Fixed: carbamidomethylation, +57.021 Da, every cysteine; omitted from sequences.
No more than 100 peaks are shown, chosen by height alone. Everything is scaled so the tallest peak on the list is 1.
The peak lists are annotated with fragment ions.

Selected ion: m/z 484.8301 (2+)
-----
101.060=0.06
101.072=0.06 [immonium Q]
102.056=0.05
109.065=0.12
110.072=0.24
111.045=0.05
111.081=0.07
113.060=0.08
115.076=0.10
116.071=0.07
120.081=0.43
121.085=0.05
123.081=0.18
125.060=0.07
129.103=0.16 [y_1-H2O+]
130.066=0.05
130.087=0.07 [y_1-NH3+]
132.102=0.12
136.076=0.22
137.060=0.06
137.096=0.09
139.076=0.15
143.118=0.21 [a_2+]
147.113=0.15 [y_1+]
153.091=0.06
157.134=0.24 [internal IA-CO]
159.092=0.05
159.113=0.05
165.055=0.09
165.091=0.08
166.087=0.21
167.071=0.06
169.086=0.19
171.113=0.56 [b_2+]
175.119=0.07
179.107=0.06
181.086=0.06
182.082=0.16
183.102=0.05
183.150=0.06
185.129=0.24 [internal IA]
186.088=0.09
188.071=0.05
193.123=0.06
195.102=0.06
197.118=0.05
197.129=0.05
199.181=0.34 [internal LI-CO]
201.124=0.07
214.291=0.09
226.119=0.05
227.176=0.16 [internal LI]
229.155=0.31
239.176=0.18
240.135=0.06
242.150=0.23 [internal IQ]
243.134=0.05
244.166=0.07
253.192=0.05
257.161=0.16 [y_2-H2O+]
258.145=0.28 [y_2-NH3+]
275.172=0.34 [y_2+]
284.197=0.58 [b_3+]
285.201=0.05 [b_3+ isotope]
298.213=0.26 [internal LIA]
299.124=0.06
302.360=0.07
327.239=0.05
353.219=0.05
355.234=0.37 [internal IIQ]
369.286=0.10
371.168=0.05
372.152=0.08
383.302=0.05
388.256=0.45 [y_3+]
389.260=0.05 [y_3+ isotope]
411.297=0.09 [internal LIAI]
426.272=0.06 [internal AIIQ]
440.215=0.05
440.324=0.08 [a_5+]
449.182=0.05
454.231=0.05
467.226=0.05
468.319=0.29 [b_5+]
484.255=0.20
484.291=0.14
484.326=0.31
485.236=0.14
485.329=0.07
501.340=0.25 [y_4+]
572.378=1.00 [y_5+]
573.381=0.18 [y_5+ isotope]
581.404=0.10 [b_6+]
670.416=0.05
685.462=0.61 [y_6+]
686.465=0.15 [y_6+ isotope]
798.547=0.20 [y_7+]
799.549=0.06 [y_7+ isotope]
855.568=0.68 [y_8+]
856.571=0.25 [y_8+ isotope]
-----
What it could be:
* IGLIAIIQK	99%
Cleavages seen: 8 of 8; Protein's organism: Legionella pneumophila; Cleavage: one end was not made by the enzyme; Residues whose order the peaks leave open: none

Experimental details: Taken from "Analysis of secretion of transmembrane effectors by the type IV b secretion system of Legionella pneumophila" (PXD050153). The sample was sourced from Legionella pneumophila. The proteins underwent trypsin digestion. Instrument: Q Exactive, HCD.